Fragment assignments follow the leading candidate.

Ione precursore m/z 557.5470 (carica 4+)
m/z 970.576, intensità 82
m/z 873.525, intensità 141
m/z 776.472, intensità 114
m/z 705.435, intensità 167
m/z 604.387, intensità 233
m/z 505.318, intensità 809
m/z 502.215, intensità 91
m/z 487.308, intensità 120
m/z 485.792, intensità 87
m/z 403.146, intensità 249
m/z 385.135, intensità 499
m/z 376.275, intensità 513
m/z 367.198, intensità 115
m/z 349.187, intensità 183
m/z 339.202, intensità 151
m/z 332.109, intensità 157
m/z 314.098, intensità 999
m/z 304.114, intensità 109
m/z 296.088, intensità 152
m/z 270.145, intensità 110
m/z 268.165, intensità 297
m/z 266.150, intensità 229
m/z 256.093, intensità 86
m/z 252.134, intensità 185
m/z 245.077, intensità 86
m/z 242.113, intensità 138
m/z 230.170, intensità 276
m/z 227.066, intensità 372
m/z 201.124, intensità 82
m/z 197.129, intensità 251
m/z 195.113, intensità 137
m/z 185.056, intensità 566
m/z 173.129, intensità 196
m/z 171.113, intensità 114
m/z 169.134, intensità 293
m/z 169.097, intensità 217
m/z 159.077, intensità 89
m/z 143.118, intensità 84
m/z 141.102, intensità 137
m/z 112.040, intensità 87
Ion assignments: 141.102 internal AP-CO, 143.118 internal AV-CO, 159.077 internal SA, 169.097 internal AP, 169.134 internal PV-CO, 171.113 internal AV, 173.129 internal TV-CO, 195.113 internal PP, 197.129 internal PV, 201.124 internal TV, 227.066 b2-H2O+, 230.170 intact tag, 245.077 b2+, 252.134 internal PAT-H2O, 266.150 internal APP, 268.165 internal PVA, 270.145 internal PAT, 304.114 a3+, 314.098 b3-H2O+, 332.109 b3+, 339.202 internal PVAA, 367.198 internal PPAT, 376.275 y1+, 385.135 b4-H2O+, 403.146 b4+, 485.792 y7++, 487.308 y2-H2O+, 502.215 b5+, 505.318 y2+, 604.387 y3+, 705.435 y4+, 776.472 y5+, 873.525 y6+, 970.576 y7+
Potential peptides:
1) (ac)-SDSAVATSASPVAAPPATVEK(tmt) (99%)
Modifications: acetylation on the N-terminus and a TMT 6/10/11-plex tag on K21 | Calculated monoisotopic mass: 2226.1582 Da | Mass error: +0.3 ppm | Share of listed intensity explained: 87% | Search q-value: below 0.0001 | Precursor neutral mass: 2226.159 Da | Stretches of unproven order: S1-D2, A6-A14

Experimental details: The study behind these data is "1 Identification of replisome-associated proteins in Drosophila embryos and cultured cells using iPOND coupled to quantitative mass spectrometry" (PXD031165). Material from Drosophila melanogaster was analysed. The sample: material: whole embryos; time: 3-5 h after egg laying (post-MZT); extract: iPOND streptavidin pull-down of EdU-labelled nascent chromatin; multiplexed conditions: EdU pulse and thymidine chase replicates. The proteins had been digested by trypsin. Fragmented by HCD.